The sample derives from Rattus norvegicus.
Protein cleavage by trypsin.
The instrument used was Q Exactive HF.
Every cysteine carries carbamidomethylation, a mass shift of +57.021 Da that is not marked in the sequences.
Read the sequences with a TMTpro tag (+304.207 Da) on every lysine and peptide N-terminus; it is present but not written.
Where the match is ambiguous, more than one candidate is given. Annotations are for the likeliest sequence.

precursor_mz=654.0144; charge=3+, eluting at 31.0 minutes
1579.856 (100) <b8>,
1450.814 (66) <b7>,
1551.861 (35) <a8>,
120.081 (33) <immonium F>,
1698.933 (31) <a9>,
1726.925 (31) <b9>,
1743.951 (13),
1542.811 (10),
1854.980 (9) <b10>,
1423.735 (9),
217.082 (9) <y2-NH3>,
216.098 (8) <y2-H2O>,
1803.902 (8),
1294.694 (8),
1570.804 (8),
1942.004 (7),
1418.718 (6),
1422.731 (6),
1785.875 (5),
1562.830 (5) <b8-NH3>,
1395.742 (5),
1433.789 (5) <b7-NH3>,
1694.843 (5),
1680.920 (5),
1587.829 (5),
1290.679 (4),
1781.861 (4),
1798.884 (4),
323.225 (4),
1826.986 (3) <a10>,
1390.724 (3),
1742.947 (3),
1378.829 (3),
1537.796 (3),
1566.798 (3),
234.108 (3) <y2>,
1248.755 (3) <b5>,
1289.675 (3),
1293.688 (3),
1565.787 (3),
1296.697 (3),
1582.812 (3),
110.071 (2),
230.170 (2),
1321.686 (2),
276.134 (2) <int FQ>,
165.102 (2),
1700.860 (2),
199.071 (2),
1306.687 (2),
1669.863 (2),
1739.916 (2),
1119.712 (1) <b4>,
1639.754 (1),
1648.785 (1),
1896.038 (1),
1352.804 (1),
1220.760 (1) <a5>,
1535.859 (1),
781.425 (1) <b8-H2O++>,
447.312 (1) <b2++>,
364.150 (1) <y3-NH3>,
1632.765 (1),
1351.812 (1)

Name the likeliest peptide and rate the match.
1) KRPEESDEFQS	0.99